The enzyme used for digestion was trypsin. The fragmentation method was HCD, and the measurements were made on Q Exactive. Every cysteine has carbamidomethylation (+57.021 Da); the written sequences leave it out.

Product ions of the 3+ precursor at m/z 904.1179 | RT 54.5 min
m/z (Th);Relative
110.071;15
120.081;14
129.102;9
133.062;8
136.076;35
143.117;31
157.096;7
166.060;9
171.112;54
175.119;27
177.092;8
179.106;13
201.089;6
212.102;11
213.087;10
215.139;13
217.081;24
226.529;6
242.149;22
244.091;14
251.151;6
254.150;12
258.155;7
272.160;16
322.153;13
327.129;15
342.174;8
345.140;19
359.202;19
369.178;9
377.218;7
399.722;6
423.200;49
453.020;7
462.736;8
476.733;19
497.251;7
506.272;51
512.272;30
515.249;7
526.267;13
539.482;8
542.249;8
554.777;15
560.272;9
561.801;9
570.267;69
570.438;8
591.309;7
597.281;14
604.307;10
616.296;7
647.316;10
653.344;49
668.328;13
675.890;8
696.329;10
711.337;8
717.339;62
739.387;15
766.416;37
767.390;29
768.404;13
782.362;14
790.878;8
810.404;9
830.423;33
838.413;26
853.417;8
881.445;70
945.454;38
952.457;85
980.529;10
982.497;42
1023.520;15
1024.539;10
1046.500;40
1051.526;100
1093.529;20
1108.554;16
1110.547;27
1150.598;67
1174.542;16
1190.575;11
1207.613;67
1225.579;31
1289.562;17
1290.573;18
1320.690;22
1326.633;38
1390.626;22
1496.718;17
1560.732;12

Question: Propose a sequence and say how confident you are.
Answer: VAAYGPHAANVVGLTDQTDLFFTM(ox)R (98%)

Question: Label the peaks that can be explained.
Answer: 1051.526 [b11], 952.457 [b10], 881.445 [y7-CH4SO], 570.267 [y4], 1150.598 [b12], 1207.613 [b13], 717.339 [y5], 171.112 [b2], 506.272 [y4-CH4SO], 423.200 [y3], 982.497 [y8-CH4SO], 1046.500 [y8], 1326.633 [y11-CH4SO], 945.454 [y7], 136.076 [imm(Y)], 830.423 [y6], 1225.579 [y10-CH4SO], 143.117 [a2], 767.390 [b8], 175.119 [y1], 1110.547 [y9-CH4SO], 838.413 [b9], 217.081 [internal-TD], 1390.626 [y11], 1320.690 [b14], 242.149 [b3], 359.202 [y3-CH4SO], 345.140 [internal-TDQ], 476.733 [b10++], 1290.573 [y10 M+1], 1289.562 [y10], 1174.542 [y9], 272.160 [internal-GLT], 327.129 [internal-TDQ-H2O], 739.387 [a8], 110.071 [imm(H)], 120.081 [imm(F)], 244.091 [internal-DQ], 215.139 [internal-LT], 526.267 [b11++], 322.153 [y2], 1560.732 [y13], 254.150 [internal-GLT-H2O], 212.102 [y3++], 1190.575 [b13-NH3], 604.307 [b13++], 129.102 [internal-VG-CO], 258.155 [y2-CH4SO], 157.096 [internal-VG]

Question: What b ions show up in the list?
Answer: b2, b3, b8, b9, b10, b11, b12, b13 and b14.

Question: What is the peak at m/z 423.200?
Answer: For m/z 423.200, the assignment is y3: the last 3 residues (TMR), charge 1+.